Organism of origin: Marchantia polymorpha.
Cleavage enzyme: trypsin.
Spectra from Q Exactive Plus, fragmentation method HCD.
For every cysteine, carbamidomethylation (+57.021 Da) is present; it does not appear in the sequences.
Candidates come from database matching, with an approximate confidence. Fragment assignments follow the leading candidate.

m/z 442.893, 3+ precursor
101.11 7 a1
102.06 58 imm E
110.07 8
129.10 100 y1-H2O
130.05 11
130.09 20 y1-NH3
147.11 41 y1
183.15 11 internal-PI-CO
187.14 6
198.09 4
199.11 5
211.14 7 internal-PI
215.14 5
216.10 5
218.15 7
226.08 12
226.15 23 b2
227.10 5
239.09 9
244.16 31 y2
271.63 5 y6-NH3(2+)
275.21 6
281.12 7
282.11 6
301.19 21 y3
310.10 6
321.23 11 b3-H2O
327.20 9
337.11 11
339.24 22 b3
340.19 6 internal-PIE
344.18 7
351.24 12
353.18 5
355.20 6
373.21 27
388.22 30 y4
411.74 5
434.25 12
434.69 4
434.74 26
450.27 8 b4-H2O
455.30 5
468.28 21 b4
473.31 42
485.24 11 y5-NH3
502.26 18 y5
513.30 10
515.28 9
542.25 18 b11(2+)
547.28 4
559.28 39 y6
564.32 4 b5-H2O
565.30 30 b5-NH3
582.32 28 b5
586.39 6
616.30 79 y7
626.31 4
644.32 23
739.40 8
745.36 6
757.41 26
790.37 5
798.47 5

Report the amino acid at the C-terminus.
K = lysine.

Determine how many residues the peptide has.
Its length is 13 residues.

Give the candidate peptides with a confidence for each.
KPIENEGGNSGPK [firm, 99%]
Further peaks fit a co-eluting peptide: KLEAAPEK, charge 2, m/z 443.26; its peaks: 373.21: y3, 513.30: b5, 515.28: y5, 644.32: y6, 739.40: b7, 757.41: y7